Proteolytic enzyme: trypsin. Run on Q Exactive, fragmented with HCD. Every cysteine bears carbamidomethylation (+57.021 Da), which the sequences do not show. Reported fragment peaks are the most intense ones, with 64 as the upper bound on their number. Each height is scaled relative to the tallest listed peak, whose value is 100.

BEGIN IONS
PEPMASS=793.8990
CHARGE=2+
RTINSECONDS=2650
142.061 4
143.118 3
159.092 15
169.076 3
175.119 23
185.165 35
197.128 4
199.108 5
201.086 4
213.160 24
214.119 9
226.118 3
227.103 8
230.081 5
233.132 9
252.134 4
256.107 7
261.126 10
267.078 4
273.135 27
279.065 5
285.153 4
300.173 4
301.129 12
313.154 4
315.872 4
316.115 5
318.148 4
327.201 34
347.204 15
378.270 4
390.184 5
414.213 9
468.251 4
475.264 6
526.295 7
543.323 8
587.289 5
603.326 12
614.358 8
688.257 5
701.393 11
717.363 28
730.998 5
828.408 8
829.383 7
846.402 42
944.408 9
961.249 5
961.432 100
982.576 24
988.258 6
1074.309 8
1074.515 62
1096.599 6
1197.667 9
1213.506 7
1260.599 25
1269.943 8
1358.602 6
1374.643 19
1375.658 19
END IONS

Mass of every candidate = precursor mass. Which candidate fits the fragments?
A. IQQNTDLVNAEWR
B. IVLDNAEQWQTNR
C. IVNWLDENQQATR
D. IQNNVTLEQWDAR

Answer C: IVNWLDENQQATR.

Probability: 0.99
Fragment annotation:
159.09  imm W
175.12  y1
185.17  a2
213.16  b2
214.12  internal VN
273.14  internal NW-CO
300.17  internal WL
301.13  internal NW
327.20  b3
347.20  y3
414.21  internal NWL
475.26  y4
603.33  y5
717.36  y6
829.38  y7-NH3
846.40  y7
944.41  y8-NH3
961.43  y8
1074.52  y9
1260.60  y10
1374.64  y11